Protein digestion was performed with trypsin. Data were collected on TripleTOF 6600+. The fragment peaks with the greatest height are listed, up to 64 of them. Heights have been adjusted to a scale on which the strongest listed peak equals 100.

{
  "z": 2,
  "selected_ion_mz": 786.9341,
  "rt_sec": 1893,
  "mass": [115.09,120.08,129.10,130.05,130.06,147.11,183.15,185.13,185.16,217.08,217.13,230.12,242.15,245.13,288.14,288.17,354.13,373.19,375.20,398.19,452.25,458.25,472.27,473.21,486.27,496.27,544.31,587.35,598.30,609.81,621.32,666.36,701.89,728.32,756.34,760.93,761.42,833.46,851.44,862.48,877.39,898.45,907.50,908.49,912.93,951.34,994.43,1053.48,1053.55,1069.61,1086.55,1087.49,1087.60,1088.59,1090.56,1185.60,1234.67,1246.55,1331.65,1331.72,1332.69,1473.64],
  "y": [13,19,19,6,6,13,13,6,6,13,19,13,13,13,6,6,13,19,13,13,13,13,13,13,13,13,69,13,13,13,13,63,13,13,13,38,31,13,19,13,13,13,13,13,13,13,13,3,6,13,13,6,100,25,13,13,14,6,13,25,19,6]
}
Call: IGAPFPQQFPMLVK
How sure: very likely
Mass error: +0.2 ppm; Share of listed intensity explained: 40%; Backbone bonds with an ion: 6 of 13; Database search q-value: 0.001; Observed mass: 1571.854 Da
Identified fragments: 120.08 [F immonium] | 129.10 [y1-H2O] | 147.11 [y1] | 242.15 [b3] | 373.19 [int FPQ] | 486.27 [b5] | 544.31 [y9++] | 598.30 [int PFPQQ] | 666.36 [y11++] | 701.89 [y12++] | 862.48 [y7] | 1087.60 [y9] | 1234.67 [y10] | 1331.72 [y11]